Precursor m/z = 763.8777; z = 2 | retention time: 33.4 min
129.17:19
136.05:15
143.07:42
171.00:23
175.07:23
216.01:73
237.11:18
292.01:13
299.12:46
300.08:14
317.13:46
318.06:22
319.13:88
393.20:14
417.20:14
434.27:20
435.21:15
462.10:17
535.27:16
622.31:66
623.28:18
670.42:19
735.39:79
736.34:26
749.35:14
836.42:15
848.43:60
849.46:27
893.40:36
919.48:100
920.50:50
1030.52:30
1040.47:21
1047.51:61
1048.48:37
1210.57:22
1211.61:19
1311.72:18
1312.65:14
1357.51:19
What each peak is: {"175.07": "y(1)", "319.13": "y(3)", "434.27": "y(4)", "535.27": "y(5)", "622.31": "y(6)", "735.39": "y(7)", "848.43": "y(8)", "919.48": "y(9)", "1047.51": "y(10)", "1210.57": "y(11)", "1311.72": "y(12)", "216.01": "b(2)", "317.13": "b(3)", "417.20": "y(4)-NH3", "1030.52": "y(10)-NH3", "299.12": "b(3)-H2O", "462.10": "b(4)-H2O", "136.05": "imm. Y", "623.28": "y(6) isotope", "736.34": "y(7) isotope", "849.46": "y(8) isotope", "920.50": "y(9) isotope", "1048.48": "y(10) isotope", "1211.61": "y(11) isotope", "1312.65": "y(12) isotope"}
Proposed sequence: TNTYQAILSTDGSR - 0.99
Modified residues: none; Chemical formula: C63H103N19O25; Error: +2.4 ppm; Intensity explained: 76%; Bond coverage: 11 of 13; Neutral mass: 1525.741 Da; Stretches of unproven order: T1-N2, G12-S13

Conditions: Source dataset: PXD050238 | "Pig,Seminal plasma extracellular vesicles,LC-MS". Origin (species): Sus scrofa domesticus. The proteins underwent trypsin digestion. MS/MS on Orbitrap Fusion, fragmentation by HCD. Fragment tolerance: 0.5 m/z.